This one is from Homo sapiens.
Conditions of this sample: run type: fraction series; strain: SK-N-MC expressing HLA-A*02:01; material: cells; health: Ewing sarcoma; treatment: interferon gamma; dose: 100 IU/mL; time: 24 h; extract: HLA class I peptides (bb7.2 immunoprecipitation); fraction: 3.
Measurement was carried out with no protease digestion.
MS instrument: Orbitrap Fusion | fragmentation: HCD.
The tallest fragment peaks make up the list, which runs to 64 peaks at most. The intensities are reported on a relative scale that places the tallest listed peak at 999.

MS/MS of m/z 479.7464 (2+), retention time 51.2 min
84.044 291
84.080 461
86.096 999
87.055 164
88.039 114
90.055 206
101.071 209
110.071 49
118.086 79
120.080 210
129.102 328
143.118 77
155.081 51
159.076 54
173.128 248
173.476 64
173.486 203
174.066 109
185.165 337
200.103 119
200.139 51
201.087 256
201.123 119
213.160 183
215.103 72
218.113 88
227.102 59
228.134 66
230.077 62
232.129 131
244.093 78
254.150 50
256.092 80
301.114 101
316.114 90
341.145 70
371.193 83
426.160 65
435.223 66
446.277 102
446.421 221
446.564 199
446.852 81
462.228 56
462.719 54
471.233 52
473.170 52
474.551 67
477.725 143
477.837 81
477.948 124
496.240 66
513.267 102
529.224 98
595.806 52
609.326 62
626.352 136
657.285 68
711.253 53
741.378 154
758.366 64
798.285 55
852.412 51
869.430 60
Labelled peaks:
90.055: y1 +A
218.113: y2 +Q
213.160: b2 +LV
513.267: b5 +ADN
626.352: b6 +L
741.378: b7 +D
869.430: b8 +Q
200.103: y2-H2O
201.087: y2-NH3
316.114: y3-NH3
657.285: y6-H2O
496.240: b5-NH3
609.326: b6-NH3
852.412: b8-NH3
185.165: a2
471.233: parent-NH3++
301.114: int ADN
84.044: Imm-Q-NH3
86.096: Imm-L/I
87.055: Imm-N
88.039: Imm-D
101.071: Imm-Q
Rank 1: LVADNLDQA (firm, 99%)
Mods: none | Formula: C40H67N11O16 | Monoisotopic mass: 957.4767 Da | Precursor mass error: +1.6 ppm | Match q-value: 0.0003 | Organism: Homo sapiens | Observed mass: 957.478 Da | Residues whose order the peaks leave open: L1-V2, A3-N5